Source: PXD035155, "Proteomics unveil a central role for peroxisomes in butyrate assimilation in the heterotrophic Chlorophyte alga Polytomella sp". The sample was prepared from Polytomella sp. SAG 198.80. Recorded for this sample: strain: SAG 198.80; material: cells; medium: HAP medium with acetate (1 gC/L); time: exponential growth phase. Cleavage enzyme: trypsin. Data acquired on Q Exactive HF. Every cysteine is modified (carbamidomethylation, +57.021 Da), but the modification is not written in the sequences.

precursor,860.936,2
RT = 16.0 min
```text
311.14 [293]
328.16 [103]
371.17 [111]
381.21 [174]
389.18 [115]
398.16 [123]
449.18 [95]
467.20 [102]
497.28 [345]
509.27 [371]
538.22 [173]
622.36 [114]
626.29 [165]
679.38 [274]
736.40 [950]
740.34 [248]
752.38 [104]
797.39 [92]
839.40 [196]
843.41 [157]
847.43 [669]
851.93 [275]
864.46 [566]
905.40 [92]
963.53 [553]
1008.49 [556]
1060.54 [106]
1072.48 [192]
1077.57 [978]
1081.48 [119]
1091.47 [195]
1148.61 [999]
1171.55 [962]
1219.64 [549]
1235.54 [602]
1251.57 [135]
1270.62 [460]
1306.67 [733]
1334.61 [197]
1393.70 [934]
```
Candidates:
1. QAQSSAANVQGGLGAYAK (prob. 0.99)
PTMs: none
Chemical formula: C72H117N23O26
Monoisotopic mass: 1719.8540 Da
Matched intensity: 67%
Backbone bonds with an ion: 12 of 17
Measured neutral mass: 1719.857 Da
Residues the ladder does not order: Q1-Q3, G14-A15, Y16-K18
Annotated peaks: 311.14 = b3-NH3, 328.16 = b3, 381.21 = y3, 398.16 = b4-NH3, 509.27 = y5, 622.36 = y6, 626.29 = b7-H2O, 679.38 = y7, 736.40 = y8, 740.34 = b8-H2O, 752.38 = y16-H2O²⁺, 839.40 = b9-H2O, 847.43 = y9-NH3, 851.93 = prec-H2O²⁺, 864.46 = y9, 963.53 = y10, 1060.54 = y11-NH3, 1077.57 = y11, 1148.61 = y12, 1219.64 = y13, 1306.67 = y14, 1393.70 = y15